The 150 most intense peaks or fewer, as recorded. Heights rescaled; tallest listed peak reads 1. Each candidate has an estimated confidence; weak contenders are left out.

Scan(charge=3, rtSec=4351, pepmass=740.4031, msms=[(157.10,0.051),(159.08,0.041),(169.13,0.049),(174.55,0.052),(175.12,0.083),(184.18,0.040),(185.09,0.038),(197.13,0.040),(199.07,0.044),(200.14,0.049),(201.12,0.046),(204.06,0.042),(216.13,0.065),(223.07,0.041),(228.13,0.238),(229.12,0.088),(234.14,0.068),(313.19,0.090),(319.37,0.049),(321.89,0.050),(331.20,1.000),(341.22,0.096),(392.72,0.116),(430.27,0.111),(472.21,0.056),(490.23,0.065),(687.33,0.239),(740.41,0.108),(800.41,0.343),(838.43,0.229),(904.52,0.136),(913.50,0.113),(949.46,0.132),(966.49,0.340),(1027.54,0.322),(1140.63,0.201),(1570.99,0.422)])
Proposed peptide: SKNDLEILNLIQSAYSVPSK - very high, 99%
Modifications: none | Monoisotopic mass: 2218.1845 Da | Precursor error: +1.3 ppm | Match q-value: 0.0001 | Neutral mass: 2218.187 Da | Residues the ladder does not order: S1-K2, N3-E6, S13-S16, S19-K20
Interpreted peaks: 157.10 y3-H2O^2+, 159.08 int(SA), 169.13 int(VP-CO), 185.09 int(PS), 197.13 int(VP), 200.14 int(LN-CO), 201.12 int(DL-CO), 216.13 b2, 228.13 int(LN), 229.12 int(DL), 234.14 y2, 313.19 y3-H2O, 331.20 y3, 341.22 int(ILN), 430.27 y4, 472.21 int(NDLE), 687.33 b6, 740.41 parent^3+, 800.41 b7, 838.43 y8, 913.50 b8, 949.46 y9-NH3, 966.49 y9, 1027.54 b9, 1140.63 b10

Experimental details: The material is from Schistosoma mansoni. Proteolytic enzyme: trypsin.